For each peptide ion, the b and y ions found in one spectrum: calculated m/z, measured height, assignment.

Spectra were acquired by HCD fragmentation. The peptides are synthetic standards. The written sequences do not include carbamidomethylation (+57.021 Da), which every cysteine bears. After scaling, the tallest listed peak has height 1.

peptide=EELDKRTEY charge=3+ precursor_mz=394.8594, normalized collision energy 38
182.081;1.00(y1) 259.092;0.04(b2) 311.124;0.02(y2) 348.687;0.26(y5^2) 386.203;0.02(b6^2)
406.201;0.35(y6^2) 412.171;0.01(y3) 436.727;0.19(b7^2) 462.743;0.15(y7^2) 527.264;0.02(y8^2)
568.273;0.40(y4) 696.367;0.60(y5) 811.394;0.61(y6) 872.447;0.04(b7) 924.479;0.01(y7)

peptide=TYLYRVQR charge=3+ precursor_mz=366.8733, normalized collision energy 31
175.119;0.17(y1) 265.118;0.03(b2) 279.677;0.03(y4^2) 303.178;0.02(y2) 349.187;0.01(b5^2)
361.209;0.23(y5^2) 402.246;0.06(y3) 417.751;1.00(y6^2) 499.283;0.44(y7^2)

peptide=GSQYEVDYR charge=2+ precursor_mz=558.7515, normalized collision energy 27
145.061;0.08(b2) 175.119;0.05(y1) 273.119;0.16(b3) 338.182;0.60(y2) 341.164;0.01(y5^2)
422.695;0.01(y6^2) 436.183;0.08(b4) 453.209;0.27(y3) 486.725;0.07(y7^2) 552.278;0.34(y4)
565.225;0.04(b5) 664.294;0.02(b6) 681.320;0.61(y5) 779.321;0.01(b7) 844.384;1.00(y6)
972.442;0.09(y7)

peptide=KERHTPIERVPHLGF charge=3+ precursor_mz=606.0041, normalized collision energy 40
166.086;0.49(y1) 223.108;0.38(y2) 258.145;0.04(b2) 276.156;0.08(b4^2) 326.680;0.19(b5^2)
336.192;0.04(y3) 375.206;0.04(b6^2) 414.246;0.22(b3) 431.748;0.06(b7^2) 551.305;0.16(b4)
570.303;0.05(y5) 574.320;0.75(b9^2) 623.854;0.25(b10^2) 652.353;0.11(b5) 672.381;0.25(b11^2)
740.910;1.00(b12^2) 862.489;0.03(b7) 954.516;0.07(y8) 991.532;0.10(b8) 1067.600;0.07(y9)
1164.652;0.08(y10) 1343.754;0.04(b11)